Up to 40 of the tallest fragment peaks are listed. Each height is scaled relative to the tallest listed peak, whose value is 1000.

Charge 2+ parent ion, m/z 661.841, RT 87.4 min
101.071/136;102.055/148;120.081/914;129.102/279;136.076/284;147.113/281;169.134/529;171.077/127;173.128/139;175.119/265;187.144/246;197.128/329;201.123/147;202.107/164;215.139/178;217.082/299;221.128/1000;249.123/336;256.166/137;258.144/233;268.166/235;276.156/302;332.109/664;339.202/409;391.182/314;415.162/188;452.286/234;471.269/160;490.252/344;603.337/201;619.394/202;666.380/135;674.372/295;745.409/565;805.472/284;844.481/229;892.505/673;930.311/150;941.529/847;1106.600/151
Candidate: TDDVSWFLLAR [0.99]
PTMs: none
Molecular formula: C61H91N15O18
Calculated monoisotopic mass: 1321.6667 Da
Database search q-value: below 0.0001
From protein: PH domain-containing protein (Esi_0138_0007, D7FJU8)
Residues: 1136-1146
Fragment matches: 120.081 (imm. F), 175.119 (y(1)), 217.082 (b(2)), 332.109 (b(3)), 619.394 (y(5)), 805.472 (y(6)), 892.505 (y(7)), 1106.600 (y(9))

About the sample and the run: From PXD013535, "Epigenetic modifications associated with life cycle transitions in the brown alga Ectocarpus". Taxon: Ectocarpus siliculosus. The sample: strain: Ec32; material: histones from isolated nuclei; extract: acid-extracted histones, SDS-PAGE gel band, protease digest. The digest was prepared with trypsin. Run on Q Exactive HF-X, fragmented with HCD.